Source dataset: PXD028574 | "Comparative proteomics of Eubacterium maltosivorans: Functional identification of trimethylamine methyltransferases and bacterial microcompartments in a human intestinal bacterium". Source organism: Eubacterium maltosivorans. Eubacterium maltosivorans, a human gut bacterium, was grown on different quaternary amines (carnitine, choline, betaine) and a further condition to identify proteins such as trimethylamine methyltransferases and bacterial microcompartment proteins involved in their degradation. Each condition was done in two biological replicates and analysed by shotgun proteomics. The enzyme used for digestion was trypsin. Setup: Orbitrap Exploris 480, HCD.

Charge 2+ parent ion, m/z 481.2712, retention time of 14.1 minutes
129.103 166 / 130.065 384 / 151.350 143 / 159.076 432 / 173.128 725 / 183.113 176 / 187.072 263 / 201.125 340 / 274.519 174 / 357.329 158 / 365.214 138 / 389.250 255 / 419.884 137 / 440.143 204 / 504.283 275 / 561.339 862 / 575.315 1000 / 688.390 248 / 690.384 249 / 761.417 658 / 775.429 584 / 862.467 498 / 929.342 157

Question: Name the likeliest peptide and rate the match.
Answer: VTAEPVFAK (99%)

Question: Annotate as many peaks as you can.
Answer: y3 = 365.214; y5 = 561.339; y6 = 690.384; y7 = 761.417; y8 = 862.467; b2 = 201.125; y1-H2O = 129.103; b2-H2O = 183.113; a2 = 173.128

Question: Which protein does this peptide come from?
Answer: Molybdopterin molybdenumtransferase (CPZ25_000540, A0A4P9C5L7), residues 51 to 59.

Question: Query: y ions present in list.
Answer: y3, y5, y6, y7 and y8.

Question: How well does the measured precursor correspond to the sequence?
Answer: The calculated m/z comes out at 481.2713, for an error of -0.2 ppm.